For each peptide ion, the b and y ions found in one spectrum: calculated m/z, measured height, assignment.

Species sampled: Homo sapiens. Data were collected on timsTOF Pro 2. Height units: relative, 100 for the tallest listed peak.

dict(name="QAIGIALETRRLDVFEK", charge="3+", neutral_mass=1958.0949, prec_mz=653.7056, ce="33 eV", msms=[
    (916.025, 68, "y16²⁺"),
    (907.002, 96, "b16²⁺"),
    (880.507, 10, "y15²⁺"),
    (842.481, 22, "b15²⁺"),
    (823.965, 100, "y14²⁺"),
    (796.456, 26, "b8"),
    (795.454, 26, "y13²⁺"),
    (750.403, 41, "y6"),
    (738.912, 29, "y12²⁺"),
    (719.412, 56, "b13²⁺"),
    (646.852, 43, "y10²⁺"),
    (582.330, 49, "y9²⁺"),
    (554.330, 4, "b6"),
    (522.292, 44, "y4"),
    (423.224, 47, "y3"),
    (313.187, 50, "b3")
])

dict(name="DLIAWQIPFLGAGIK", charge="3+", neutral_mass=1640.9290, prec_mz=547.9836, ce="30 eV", msms=[
    (1229.704, 57, "y11"),
    (1043.625, 10, "y10"),
    (915.566, 49, "y9"),
    (802.482, 97, "y8"),
    (705.429, 69, "y7"),
    (599.319, 89, "b5"),
    (413.239, 46, "b4"),
    (401.745, 88, "y8²⁺"),
    (342.202, 100, "b3")
])

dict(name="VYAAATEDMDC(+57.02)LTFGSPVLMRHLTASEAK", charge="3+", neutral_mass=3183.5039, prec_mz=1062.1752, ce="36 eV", msms=[
    (1588.666, 59, "b14"),
    (1461.693, 63, "y27²⁺"),
    (1304.614, 37, "y23²⁺"),
    (1240.093, 59, "y22²⁺"),
    (1182.579, 75, "y21²⁺"),
    (1117.059, 50, "y20²⁺"),
    (1067.435, 57, "b10"),
    (1059.545, 75, "y19²⁺"),
    (821.368, 44, "b8"),
    (726.903, 69, "y13²⁺"),
    (577.298, 100, "b6"),
    (476.250, 56, "b5"),
    (405.213, 27, "b4"),
    (334.176, 99, "b3")
])

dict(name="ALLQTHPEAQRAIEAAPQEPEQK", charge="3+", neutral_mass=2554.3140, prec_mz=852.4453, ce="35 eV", msms=[
    (1065.532, 71, "y19²⁺"),
    (1028.035, 31, "b19²⁺"),
    (1015.008, 23, "y18²⁺"),
    (997.495, 60, "y9"),
    (946.479, 61, "y17²⁺"),
    (899.484, 69, "b17²⁺"),
    (855.421, 83, "y7"),
    (850.958, 55, "b16²⁺"),
    (833.431, 100, "y15²⁺"),
    (815.439, 68, "b15²⁺"),
    (664.378, 66, "b6"),
    (527.319, 77, "b5"),
    (501.267, 43, "y4")
])

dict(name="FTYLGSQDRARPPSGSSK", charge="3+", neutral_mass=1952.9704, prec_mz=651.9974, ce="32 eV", msms=[
    (1042.575, 18, "y10"),
    (912.410, 21, "b8"),
    (904.440, 21, "b17²⁺"),
    (903.958, 53, "y17²⁺"),
    (860.924, 16, "b16²⁺"),
    (853.434, 100, "y16²⁺"),
    (771.903, 42, "y15²⁺"),
    (715.361, 22, "y14²⁺"),
    (686.850, 20, "y13²⁺"),
    (659.336, 3, "y7"),
    (648.328, 22, "b11²⁺"),
    (643.334, 8, "y12²⁺"),
    (562.283, 17, "y6"),
    (525.271, 37, "b4"),
    (521.791, 31, "y10²⁺"),
    (465.230, 20, "y5"),
    (443.741, 39, "y9²⁺"),
    (412.187, 49, "b3"),
    (321.177, 24, "y3"),
    (249.123, 25, "b2")
])